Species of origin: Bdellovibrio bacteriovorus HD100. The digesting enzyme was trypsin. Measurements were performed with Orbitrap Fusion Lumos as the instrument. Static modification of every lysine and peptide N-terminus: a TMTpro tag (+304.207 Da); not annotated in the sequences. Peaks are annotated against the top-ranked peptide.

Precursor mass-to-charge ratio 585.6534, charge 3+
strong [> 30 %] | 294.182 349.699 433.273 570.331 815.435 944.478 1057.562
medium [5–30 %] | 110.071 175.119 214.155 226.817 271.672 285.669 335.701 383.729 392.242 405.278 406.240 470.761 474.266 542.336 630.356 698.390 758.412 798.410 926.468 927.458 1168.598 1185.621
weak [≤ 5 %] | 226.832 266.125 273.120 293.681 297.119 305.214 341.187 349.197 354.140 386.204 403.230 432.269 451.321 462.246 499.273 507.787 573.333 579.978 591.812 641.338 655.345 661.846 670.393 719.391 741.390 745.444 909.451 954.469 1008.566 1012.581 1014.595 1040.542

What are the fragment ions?
110.071 -> imm(H), 175.119 -> y1, 266.125 -> internal HQ, 273.120 -> y2-NH3, 285.669 -> b2(2+), 305.214 -> intact tag, 341.187 -> b3-NH3(2+), 349.699 -> b3(2+), 386.204 -> y3-NH3, 403.230 -> y3, 405.278 -> a1, 406.240 -> b4(2+), 433.273 -> b1, 462.246 -> b5-NH3(2+), 470.761 -> b5(2+), 474.266 -> y4, 499.273 -> b6(2+), 542.336 -> a2, 570.331 -> b2, 573.333 -> y5, 579.978 -> parent-NH3(3+), 591.812 -> b8(2+), 630.356 -> y6, 661.846 -> y12(2+), 670.393 -> a3, 698.390 -> b3, 741.390 -> y7-NH3, 758.412 -> y7, 798.410 -> y8-NH3, 815.435 -> y8, 926.468 -> y9-H2O, 927.458 -> y9-NH3, 944.478 -> y9, 1040.542 -> y10-NH3, 1057.562 -> y10, 1168.598 -> y11-NH3, 1185.621 -> y11

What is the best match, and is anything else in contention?
QHQIEGQGVALDR, probability 99%